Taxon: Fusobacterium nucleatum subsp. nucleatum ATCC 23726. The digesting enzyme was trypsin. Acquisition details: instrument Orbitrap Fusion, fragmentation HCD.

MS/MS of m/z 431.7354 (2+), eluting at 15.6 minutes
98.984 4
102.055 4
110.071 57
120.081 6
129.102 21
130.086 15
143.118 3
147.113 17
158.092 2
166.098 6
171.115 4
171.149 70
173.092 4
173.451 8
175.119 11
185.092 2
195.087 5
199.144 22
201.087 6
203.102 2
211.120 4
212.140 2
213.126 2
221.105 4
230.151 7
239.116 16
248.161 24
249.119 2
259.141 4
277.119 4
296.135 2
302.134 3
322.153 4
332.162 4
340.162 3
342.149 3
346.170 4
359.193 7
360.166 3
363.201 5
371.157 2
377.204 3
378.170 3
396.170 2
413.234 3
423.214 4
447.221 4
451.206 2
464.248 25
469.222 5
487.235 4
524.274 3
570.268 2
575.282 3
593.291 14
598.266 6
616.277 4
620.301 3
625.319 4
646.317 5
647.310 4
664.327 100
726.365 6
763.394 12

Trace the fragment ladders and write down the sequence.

Precursor neutral mass is 861.456 Da (m/z 431.7354, charge state 2+).

Reading the y ions from the C-terminus, with water plus a proton (19.018) as the start:
y1 175.119: +156.101 = R
y3 363.201: +188.082 = a gap that may be S + T (this step gives no order)
y4 464.248: +101.047 = T
y5 593.291: +129.043 = E
y6 664.327: +71.036 = A
y7 763.394: +99.067 = V
From the final y ion to the whole peptide (MH+): 99.07 = V

That gives VVAET[188.082]R; these steps do not settle the rest.

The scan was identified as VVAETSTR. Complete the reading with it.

The gap of 188.082 is ST, calculated 188.080.
The peptide's calculated mass is 861.456 Da.

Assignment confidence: 99%
What each peak is:
102.055,Imm-E
143.118,internal VA-CO
158.092,y1-NH3
171.115,internal VA
171.149,a2
173.092,internal AE-CO
175.119,y1
199.144,b2
201.087,internal AE
259.141,y2-NH3
302.134,internal AET
346.170,y3-NH3
363.201,y3
447.221,y4-NH3
464.248,y4
575.282,y5-H2O
593.291,y5
646.317,y6-H2O
664.327,y6
763.394,y7